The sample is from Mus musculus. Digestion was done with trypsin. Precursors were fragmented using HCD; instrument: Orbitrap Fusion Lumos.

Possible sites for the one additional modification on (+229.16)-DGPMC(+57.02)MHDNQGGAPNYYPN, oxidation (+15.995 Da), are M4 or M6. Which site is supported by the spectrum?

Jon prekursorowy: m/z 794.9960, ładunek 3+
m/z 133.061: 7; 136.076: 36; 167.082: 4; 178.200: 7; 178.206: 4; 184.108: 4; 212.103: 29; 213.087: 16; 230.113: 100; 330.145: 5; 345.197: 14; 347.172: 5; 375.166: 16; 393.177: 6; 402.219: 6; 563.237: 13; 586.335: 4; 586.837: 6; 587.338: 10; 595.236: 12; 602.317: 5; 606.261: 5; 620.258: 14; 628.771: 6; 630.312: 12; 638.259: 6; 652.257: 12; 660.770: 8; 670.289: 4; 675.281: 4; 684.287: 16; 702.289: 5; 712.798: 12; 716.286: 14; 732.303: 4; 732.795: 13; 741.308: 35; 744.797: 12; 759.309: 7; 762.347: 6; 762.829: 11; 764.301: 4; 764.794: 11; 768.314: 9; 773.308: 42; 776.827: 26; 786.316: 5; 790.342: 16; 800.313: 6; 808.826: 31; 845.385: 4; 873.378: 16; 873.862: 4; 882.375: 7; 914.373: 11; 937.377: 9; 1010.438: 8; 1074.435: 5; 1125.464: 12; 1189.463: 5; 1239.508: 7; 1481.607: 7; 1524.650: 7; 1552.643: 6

M6 accounts for b4 at 630.312 and b5 at 790.342, which M4 cannot do. (+229.16)-DGPMC(+57.02)M(+15.99)HDNQGGAPNYYPN, modified at M6.

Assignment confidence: almost certain, 99%
Explained peaks: 133.061 is y1; 136.076 is Imm-Y; 212.103 is y2-H2O; 213.087 is y2-NH3; 230.113 is y2; 345.197 is b1; 375.166 is y3-H2O; 393.177 is y3; 402.219 is b2; 595.236 is b8++; 602.317 is a4; 630.312 is b4; 652.257 is b9++; 670.289 is y5; 716.286 is b10++; 744.797 is b11++; 762.347 is a5; 764.301 is b12-H2O++; 764.794 is b12-NH3++; 773.308 is b12++; 790.342 is b5; 800.313 is b13-NH3++; 808.826 is b13++; 873.378 is b6-CH4SO; 914.373 is b15++; 937.377 is b6; 1010.438 is b7-CH4SO; 1074.435 is b7; 1125.464 is b8-CH4SO; 1189.463 is b8; 1239.508 is b9-CH4SO; 1481.607 is b12-CH4SO; 1552.643 is b13-CH4SO